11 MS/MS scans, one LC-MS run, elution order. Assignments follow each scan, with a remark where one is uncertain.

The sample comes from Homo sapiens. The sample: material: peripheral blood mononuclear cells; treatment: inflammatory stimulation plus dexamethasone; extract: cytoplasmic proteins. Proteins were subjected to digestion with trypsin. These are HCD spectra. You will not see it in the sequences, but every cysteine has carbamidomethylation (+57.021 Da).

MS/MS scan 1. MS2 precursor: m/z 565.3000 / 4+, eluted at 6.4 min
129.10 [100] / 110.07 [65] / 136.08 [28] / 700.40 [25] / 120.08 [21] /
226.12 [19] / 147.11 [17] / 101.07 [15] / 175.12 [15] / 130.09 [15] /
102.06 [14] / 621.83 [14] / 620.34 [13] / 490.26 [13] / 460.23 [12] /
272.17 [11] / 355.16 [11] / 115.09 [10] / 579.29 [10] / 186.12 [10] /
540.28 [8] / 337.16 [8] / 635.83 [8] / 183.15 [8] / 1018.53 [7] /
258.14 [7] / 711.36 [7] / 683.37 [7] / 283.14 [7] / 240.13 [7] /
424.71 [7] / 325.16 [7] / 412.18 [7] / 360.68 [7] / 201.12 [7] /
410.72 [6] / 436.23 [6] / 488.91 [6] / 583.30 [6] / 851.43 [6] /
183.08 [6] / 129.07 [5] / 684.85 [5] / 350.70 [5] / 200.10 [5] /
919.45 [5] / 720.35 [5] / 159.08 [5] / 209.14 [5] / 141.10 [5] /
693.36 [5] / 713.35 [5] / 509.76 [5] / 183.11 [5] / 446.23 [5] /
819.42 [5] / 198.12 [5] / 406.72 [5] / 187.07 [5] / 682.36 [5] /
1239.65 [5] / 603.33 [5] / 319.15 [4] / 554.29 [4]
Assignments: Imm-Q (101.07) | Imm-E (102.06) | Imm-H (110.07) | Imm-F (120.08) | y1-H2O (129.10) | y1-NH3 (130.09) | y1 (147.11) | internal-EG-CO (159.08) | b2-NH3 (183.08) | internal-GK (186.12) | internal-EG (187.07) | internal-PQ-CO (198.12) | b2 (200.10) | internal-PQ (226.12) | y2-NH3 (258.14) | b5-H2O²⁺ (283.14) | b3-H2O (319.15) | b3 (337.16) | y6²⁺ (350.70) | internal-PQE (355.16) | b7²⁺ (424.71) | b4 (436.23) | b8²⁺ (460.23) | y4 (490.26) | b9²⁺ (509.76) | internal-PQEGK (540.28) | b5 (583.30) | y11²⁺ (620.34) | y6-NH3 (683.37) | b6-H2O (693.36) | y6 (700.40) | b6 (711.36) | b15-NH3²⁺ (819.42) | b8 (919.45) | b9 (1018.53) | y11 (1239.65)
Sequence: AQHVFQHAVPQEGKPITNQK at M+1, 90%
Elemental formula: C100H157N31O29
From protein: Bleomycin hydrolase (BLMH, Q13867)
Taxon: Homo sapiens
Residues whose order the peaks leave open: A1-Q2, P10-K14, P15-I16, T17-Q19

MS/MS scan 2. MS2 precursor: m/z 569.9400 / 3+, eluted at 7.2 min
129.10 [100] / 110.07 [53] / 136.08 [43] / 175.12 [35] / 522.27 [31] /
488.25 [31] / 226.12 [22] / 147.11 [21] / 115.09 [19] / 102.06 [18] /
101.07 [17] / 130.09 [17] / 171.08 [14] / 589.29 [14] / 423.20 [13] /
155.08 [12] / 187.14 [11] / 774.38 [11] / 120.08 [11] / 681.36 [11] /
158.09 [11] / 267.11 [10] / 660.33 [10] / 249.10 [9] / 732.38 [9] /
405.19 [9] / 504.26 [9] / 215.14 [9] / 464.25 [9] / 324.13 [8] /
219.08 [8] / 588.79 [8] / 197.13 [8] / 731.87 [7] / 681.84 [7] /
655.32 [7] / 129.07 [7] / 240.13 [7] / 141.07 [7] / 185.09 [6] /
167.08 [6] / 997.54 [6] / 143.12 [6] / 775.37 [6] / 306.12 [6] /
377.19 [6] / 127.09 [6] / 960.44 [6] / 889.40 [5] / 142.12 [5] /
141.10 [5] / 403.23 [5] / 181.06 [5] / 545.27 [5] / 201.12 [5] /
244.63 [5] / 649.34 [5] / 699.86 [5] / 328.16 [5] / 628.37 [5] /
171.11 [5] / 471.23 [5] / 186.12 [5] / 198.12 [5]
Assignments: Imm-Q (101.07) | a1 (102.06) | Imm-H (110.07) | y1-NH3 (158.09) | y1 (175.12) | y4²⁺ (244.63) | b2-H2O (249.10) | b2 (267.11) | b3-H2O (306.12) | b3 (324.13) | b4-H2O (405.19) | b4 (423.20) | y4 (488.25) | b5-H2O (504.26) | b5 (522.27) | y5 (589.29) | y6 (660.33) | y7 (774.38) | y8 (889.40) | y9 (960.44)
Sequence: EHGVVPQADNATPSER at M+1, 85%
Elemental formula: C70H111N23O27
From protein: DnaJ homolog subfamily C member 2 (DNAJC2, Q99543)
Taxon: Homo sapiens
Residues whose order the peaks leave open: E1-H2, P6-Q7, P13-E15

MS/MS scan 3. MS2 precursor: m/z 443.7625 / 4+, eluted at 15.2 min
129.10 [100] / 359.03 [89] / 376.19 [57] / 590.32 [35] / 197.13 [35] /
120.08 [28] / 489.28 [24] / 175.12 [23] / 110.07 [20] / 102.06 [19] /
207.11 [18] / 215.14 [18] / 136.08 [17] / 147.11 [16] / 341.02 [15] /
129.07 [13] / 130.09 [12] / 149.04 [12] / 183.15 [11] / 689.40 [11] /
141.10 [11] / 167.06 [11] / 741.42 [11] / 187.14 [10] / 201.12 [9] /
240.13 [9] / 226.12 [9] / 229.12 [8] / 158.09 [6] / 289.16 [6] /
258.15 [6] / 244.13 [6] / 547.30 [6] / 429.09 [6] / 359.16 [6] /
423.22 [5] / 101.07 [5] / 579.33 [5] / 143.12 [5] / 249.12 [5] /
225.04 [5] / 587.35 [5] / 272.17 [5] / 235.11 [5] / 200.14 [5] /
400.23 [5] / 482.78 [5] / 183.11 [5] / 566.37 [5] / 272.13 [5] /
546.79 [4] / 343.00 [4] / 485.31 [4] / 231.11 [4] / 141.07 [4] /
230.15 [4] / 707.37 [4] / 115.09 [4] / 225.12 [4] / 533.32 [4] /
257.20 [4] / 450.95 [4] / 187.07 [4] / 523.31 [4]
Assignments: a1 (102.06) | y1-NH3 (158.09) | y1 (175.12) | a2 (215.14) | b2-H2O (225.12) | y2-NH3 (272.13) | y2 (289.16) | y3-NH3 (359.16) | y3 (376.19) | internal-LDKK (485.31) | y4 (489.28) | y9²⁺ (523.31) | b9-H2O²⁺ (533.32) | y10²⁺ (587.35) | y5 (590.32) | y6 (689.40)
Sequence: EILDKKVEKVTISNR, 99%
Elemental formula: C77H138N22O25
Precursor mass error: +0.3 ppm
Residues whose order the peaks leave open: E1-K5, V7-K9

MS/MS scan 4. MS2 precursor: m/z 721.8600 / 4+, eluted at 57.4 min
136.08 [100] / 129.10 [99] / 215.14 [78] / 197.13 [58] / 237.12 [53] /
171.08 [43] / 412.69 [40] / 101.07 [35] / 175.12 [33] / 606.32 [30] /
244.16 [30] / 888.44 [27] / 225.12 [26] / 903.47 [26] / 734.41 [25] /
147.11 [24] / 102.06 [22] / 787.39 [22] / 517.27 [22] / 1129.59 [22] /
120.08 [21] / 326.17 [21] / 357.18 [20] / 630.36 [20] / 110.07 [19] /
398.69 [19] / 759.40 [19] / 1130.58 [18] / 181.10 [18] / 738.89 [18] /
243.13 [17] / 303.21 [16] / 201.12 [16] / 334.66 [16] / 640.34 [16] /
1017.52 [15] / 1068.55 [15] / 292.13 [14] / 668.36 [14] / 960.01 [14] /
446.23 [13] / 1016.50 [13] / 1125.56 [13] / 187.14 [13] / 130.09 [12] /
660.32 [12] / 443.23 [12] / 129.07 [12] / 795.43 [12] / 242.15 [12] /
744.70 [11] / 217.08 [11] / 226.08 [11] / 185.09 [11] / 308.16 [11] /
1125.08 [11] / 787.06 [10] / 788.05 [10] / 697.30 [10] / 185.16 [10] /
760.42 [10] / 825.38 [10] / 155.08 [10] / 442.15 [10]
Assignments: Imm-Q (101.07) | a1 (102.06) | y1-H2O (129.10) | y1-NH3 (130.09) | Imm-Y (136.08) | y1 (147.11) | a2 (215.14) | b2-H2O (225.12) | b2 (243.13) | y2 (303.21) | b3-H2O (326.17) | internal-EQV (357.18) | y5 (606.32) | y16³⁺ (640.34) | y6 (734.41) | y12²⁺ (738.89) | y13²⁺ (795.43) | y15²⁺ (903.47) | y16²⁺ (960.01) | y17²⁺ (1017.52) | y19²⁺ (1125.08)
Sequence: ELTYQNTDLSEIKEEEQVKSTDRK at M+1, 70%; alternatively ELTYQN[+0.9840]TDLSEIKEEEQVKSTDRK, 15%
From protein: Leucine-rich repeat flightless-interacting protein 1 (LRRFIP1, Q32MZ4)
Taxon: Homo sapiens

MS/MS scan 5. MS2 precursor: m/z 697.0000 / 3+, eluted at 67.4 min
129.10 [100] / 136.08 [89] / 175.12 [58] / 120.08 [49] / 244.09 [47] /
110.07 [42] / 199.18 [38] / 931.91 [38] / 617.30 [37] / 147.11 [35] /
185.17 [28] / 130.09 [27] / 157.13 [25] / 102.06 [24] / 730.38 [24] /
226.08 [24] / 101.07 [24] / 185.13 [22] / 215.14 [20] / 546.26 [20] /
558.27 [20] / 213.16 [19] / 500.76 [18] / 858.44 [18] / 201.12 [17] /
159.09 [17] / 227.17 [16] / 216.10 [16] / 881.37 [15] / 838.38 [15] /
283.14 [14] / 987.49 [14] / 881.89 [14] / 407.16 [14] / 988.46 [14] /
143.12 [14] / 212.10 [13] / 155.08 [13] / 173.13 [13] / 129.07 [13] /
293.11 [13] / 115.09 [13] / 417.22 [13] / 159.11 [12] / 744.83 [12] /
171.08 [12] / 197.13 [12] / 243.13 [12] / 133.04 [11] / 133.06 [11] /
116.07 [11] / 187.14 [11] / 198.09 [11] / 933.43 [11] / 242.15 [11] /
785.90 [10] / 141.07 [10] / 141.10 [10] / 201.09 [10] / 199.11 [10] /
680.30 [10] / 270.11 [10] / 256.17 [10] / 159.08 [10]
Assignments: Imm-Q (101.07) | Imm-E (102.06) | Imm-C(cam) (133.04) | Imm-W (159.09) | y1 (175.12) | a2 (199.18) | b2 (227.17) | y9²⁺ (500.76) | y10²⁺ (558.27) | y12²⁺ (680.30) | b6 (730.38) | y13²⁺ (744.83) | y16²⁺ (931.91) | y17²⁺ (988.46)
Sequence: ILTSWEEN[+0.9840]DRVQCAGGPR, 90%
Elemental formula: C87H137N27O31S
Precursor mass error: +4.2 ppm
From protein: Serine/threonine-protein phosphatase 6 regulatory subunit 1 (PPP6R1, Q9UPN7)
Taxon: Homo sapiens
Residues whose order the peaks leave open: T3-W5, E7-N8, R10-P17

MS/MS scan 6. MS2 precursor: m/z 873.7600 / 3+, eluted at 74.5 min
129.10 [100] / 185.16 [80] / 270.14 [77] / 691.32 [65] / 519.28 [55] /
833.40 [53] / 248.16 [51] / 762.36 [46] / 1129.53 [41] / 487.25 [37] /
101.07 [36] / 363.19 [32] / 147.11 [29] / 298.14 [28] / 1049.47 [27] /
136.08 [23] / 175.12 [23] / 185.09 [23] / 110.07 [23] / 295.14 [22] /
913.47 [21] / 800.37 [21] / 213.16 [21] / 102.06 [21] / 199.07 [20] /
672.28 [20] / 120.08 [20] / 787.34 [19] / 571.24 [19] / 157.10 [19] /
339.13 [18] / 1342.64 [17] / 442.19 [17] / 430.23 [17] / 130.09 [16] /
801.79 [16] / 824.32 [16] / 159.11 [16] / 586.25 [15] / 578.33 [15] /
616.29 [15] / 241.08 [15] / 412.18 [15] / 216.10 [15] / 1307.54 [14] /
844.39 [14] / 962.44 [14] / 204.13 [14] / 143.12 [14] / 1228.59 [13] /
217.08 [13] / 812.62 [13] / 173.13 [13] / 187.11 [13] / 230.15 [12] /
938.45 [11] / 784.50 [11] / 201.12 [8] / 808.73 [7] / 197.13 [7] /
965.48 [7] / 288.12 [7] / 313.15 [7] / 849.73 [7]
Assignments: Imm-Q (101.07) | Imm-E (102.06) | y1-H2O (129.10) | y1-NH3 (130.09) | y1 (147.11) | a2 (185.16) | b2 (213.16) | y2-H2O (230.15) | y2 (248.16) | internal-SEA (288.12) | internal-PSQ-H2O (295.14) | internal-PSQ (313.15) | y3 (363.19) | internal-PSQE (442.19) | y5 (519.28) | y6-H2O (616.29) | internal-PSQEET (672.28) | y7 (691.32) | y8 (762.36) | y9 (833.40) | y10 (962.44) | y11 (1049.47)
Sequence: LVPSQEETKLSVEESEAAGDGVDTK at M+1, 85%
Elemental formula: C109H180N28O46
From protein: Nuclear autoantigenic sperm protein (NASP, P49321)
Taxon: Homo sapiens
Residues whose order the peaks leave open: L1-V2, P3-E14, G19-D20, G21-V22

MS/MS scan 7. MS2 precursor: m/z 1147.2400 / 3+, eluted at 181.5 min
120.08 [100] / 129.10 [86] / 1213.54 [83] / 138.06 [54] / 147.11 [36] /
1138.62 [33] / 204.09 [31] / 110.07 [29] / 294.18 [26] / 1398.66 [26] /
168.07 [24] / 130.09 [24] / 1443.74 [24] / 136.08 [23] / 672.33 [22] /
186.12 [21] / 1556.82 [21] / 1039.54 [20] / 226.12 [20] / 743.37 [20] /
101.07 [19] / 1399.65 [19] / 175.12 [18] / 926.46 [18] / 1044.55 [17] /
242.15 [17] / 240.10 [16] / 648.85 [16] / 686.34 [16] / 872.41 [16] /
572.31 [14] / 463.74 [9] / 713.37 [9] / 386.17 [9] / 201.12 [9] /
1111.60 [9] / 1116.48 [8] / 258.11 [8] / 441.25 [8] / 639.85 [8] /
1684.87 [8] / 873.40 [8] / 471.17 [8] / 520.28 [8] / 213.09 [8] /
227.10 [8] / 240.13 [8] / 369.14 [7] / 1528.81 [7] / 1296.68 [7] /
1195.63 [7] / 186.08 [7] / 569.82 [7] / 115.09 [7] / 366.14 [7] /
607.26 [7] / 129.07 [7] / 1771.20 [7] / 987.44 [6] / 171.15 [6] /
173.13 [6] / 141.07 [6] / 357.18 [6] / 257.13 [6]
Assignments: Imm-Q (101.07) | Imm-F (120.08) | y1-H2O (129.10) | y1-NH3 (130.09) | y1 (147.11) | a2 (173.13) | internal-GK (186.12) | b2 (201.12) | internal-PQ (226.12) | internal-PE (227.10) | internal-QE-H2O (240.10) | b3-H2O (240.13) | internal-IQ (242.15) | internal-QE (258.11) | y2 (294.18) | y3 (441.25) | b9²⁺ (463.74) | b10²⁺ (520.28) | b11²⁺ (569.82) | b6 (572.31) | y11²⁺ (607.26) | b13-H2O²⁺ (639.85) | b13²⁺ (648.85) | y6 (672.33) | b14-H2O²⁺ (713.37) | y7 (743.37) | y8 (872.41) | b9 (926.46) | y9 (987.44) | b10 (1039.54) | y10 (1116.48) | b11 (1138.62) | b12 (1195.63) | y11 (1213.54) | b13 (1296.68) | y13 (1398.66) | b14 (1443.74) | b15 (1556.82) | b16 (1684.87)
Sequence: LSGSARPQELVGTFIQQ[+0.9840]EVGKPEDEASGSFFK, 50%; alternatively LSGSARPQELVGTFIQQEVGKPEDEASGSFFK at M+1, 25%; alternatively LSGSARPQELVGTFIQ[+0.9840]QEVGKPEDEASGSFFK, 20%
From protein: Protein transport protein Sec16A (SEC16A, O15027)
Taxon: Homo sapiens

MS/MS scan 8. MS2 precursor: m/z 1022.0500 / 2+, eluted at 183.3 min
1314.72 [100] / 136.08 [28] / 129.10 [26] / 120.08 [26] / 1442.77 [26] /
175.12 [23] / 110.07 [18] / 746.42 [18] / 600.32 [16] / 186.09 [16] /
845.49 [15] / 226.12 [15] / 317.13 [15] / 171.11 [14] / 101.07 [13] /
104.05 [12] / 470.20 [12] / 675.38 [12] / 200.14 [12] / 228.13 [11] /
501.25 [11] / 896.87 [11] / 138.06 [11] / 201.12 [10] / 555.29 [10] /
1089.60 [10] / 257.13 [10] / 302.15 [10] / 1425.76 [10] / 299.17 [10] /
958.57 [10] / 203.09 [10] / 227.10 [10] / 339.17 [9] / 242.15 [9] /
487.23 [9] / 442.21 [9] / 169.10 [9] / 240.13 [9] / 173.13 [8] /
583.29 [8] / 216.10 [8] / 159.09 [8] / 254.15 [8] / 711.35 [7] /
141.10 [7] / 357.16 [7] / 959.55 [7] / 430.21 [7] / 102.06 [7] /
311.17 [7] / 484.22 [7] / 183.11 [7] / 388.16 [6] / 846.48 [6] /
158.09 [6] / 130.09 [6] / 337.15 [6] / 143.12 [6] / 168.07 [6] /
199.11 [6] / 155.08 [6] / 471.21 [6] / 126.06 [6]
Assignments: Imm-Q (101.07) | Imm-M (104.05) | a2 (143.12) | y1-NH3 (158.09) | b2 (171.11) | internal-SI-CO (173.13) | y1 (175.12) | internal-SI-H2O (183.11) | internal-AN (186.09) | internal-NI-CO (200.14) | internal-SI (201.12) | internal-AM (203.09) | internal-QP (226.12) | internal-NI (228.13) | internal-IQ (242.15) | internal-ANI (299.17) | b3 (302.15) | internal-MAN (317.13) | internal-PQM (357.16) | internal-AMAN (388.16) | internal-MANI (430.21) | b5 (487.23) | b6-NH3 (583.29) | b6 (600.32) | y7 (675.38) | b7-NH3 (711.35) | y8 (746.42) | y9 (845.49) | y10 (958.57) | y11 (1089.60) | y13 (1314.72) | y14-NH3 (1425.76) | y14 (1442.77)
Sequence: VAMANIQPQMLVAGATSIAR at M+1, 90%
Elemental formula: C87H152N26O26S2
From protein: Vinculin (VCL, P18206)
Taxon: Homo sapiens
Residues whose order the peaks leave open: V1-A2, A4-N5, P8-Q9, G14-A19

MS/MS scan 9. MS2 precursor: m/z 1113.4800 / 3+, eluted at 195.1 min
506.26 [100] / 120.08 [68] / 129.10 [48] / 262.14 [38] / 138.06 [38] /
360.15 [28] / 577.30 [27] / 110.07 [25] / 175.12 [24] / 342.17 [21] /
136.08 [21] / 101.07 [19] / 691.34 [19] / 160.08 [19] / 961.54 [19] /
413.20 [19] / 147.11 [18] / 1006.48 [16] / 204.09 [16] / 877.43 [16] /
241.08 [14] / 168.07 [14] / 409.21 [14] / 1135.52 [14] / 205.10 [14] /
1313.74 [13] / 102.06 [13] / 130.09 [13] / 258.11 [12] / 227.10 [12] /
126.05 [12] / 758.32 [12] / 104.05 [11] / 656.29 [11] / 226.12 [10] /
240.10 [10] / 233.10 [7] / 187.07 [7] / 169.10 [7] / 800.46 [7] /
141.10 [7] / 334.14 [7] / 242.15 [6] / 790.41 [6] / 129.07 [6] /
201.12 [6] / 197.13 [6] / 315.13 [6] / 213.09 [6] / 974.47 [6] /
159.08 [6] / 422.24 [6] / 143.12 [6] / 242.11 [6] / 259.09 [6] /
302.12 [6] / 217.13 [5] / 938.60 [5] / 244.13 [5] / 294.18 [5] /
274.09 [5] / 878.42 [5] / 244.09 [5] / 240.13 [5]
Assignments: Imm-Q (101.07) | Imm-E (102.06) | Imm-M (104.05) | Imm-H (110.07) | Imm-F (120.08) | y1-H2O (129.10) | y1-NH3 (130.09) | internal-AP-CO (141.10) | y1 (147.11) | internal-SA (159.08) | internal-AP (169.10) | internal-GE (187.07) | a2 (205.10) | b2 (233.10) | internal-EQ-H2O (240.10) | internal-EE-H2O (241.08) | y2-H2O (244.13) | internal-EQ (258.11) | internal-EE (259.09) | y2 (262.14) | b3-H2O (302.12) | internal-GEQ (315.13) | internal-EFG (334.14) | internal-PFD (360.15) | y3 (409.21) | y4 (506.26) | y5 (577.30) | y6 (691.34) | y7 (790.41) | y9 (1006.48) | y10 (1135.52)
Sequence: MTSAFIDHFGFNDEEFGEQEESVNAPFDK at M+1, 80%; alternatively MTSAFIDHFGFN[+0.9840]DEEFGEQEESVNAPFDK, 5%
From protein: Serine/threonine-protein phosphatase 6 regulatory subunit 1 (PPP6R1, Q9UPN7)
Taxon: Homo sapiens

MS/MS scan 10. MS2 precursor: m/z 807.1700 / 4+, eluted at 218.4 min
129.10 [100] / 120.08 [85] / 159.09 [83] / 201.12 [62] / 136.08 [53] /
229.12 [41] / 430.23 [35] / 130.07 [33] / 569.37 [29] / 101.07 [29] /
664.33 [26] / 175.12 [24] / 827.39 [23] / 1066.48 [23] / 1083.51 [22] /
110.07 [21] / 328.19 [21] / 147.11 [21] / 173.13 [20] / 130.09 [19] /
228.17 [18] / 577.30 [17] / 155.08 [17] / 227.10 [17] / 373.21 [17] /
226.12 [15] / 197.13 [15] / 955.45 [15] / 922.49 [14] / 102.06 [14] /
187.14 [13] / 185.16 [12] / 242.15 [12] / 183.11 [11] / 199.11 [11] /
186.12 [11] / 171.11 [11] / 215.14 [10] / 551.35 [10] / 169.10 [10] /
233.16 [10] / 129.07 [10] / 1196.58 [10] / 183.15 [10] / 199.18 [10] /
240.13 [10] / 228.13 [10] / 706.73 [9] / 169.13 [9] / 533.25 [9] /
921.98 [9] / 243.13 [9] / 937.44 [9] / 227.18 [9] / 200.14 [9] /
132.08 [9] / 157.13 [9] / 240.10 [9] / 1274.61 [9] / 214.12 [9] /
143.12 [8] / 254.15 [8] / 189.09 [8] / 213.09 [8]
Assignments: Imm-Q (101.07) | Imm-E (102.06) | Imm-F (120.08) | y1-H2O (129.10) | y1-NH3 (130.09) | Imm-Y (136.08) | y1 (147.11) | internal-GP (155.08) | Imm-W (159.09) | internal-PE-CO (199.11) | internal-LL-CO (199.18) | a2 (201.12) | internal-PE (227.10) | internal-LL (227.18) | internal-VK (228.17) | b2 (229.12) | internal-IQ (242.15) | b3 (328.19) | y3 (373.21) | y4 (430.23) | y9-H2O²⁺ (533.25) | b5-H2O (551.35) | b5 (569.37) | y5 (577.30) | y6 (664.33) | y7 (827.39) | y8-H2O (937.44) | y8 (955.45) | y9-NH3 (1066.48) | y9 (1083.51) | y10 (1196.58)
Sequence: DIVKLPEKLLFSQGCNWIQQYSFGPEK at M+1, 85%
Elemental formula: C149H226N36O42S
From protein: Inactive ubiquitin thioesterase OTULINL (OTULINL, Q9NUU6)
Taxon: Homo sapiens
Residues whose order the peaks leave open: D1-I2, K4-L5, P6-W17, P25-E26

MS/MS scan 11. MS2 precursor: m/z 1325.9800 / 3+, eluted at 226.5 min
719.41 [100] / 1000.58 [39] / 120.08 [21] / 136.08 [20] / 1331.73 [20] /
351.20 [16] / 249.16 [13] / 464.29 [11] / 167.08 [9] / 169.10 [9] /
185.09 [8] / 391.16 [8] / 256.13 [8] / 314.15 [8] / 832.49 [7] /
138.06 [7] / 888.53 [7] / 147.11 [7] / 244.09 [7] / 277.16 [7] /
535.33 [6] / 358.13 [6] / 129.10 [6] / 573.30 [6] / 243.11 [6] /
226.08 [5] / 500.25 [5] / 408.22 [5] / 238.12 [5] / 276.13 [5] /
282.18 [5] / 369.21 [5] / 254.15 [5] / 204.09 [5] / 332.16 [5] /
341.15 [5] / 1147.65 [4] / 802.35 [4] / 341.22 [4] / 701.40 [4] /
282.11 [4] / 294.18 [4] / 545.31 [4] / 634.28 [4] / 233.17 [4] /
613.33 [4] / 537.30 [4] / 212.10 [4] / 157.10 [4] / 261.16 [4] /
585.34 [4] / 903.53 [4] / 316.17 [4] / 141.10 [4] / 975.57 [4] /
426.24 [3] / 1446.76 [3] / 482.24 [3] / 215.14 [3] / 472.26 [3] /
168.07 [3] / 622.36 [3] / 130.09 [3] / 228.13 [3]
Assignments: Imm-F (120.08) | y1-H2O (129.10) | y1-NH3 (130.09) | Imm-Y (136.08) | internal-PA-CO (141.10) | y1 (147.11) | internal-PS-CO (157.10) | internal-PS-H2O (167.08) | internal-PA (169.10) | internal-PS (185.09) | internal-TL (215.14) | internal-LN (228.13) | internal-LF-CO (233.17) | internal-PSA-H2O (238.12) | internal-NQ (243.11) | internal-QD (244.09) | a2 (249.16) | internal-PSA (256.13) | internal-LF (261.16) | internal-FQ (276.13) | b2 (277.16) | internal-PAI (282.18) | y2 (294.18) | internal-PSF-H2O (314.15) | internal-FPA (316.17) | internal-PSF (332.16) | internal-QDP (341.15) | y3 (351.20) | internal-NQD (358.13) | internal-AIPS (369.21) | internal-PSALG (426.24) | y4 (464.29) | y5 (535.33) | internal-PAIPSA (537.30) | internal-PSALGF (573.30) | internal-PSFPAI (613.33) | y6 (622.36) | b5 (634.28) | y7-H2O (701.40) | y7 (719.41) | y8 (832.49) | y9 (903.53) | y10 (1000.58) | y11 (1147.65) | y13 (1331.73) | y14 (1446.76)
Sequence: YLNQDYEALRNECLEAGTLFQDPSFPAIPSALGFK at M+1, 80%; alternatively YLNQDYEALRN[+0.9840]ECLEAGTLFQDPSFPAIPSALGFK, 5%
From protein: Calpain-2 catalytic subunit (CAPN2, P17655)
Taxon: Homo sapiens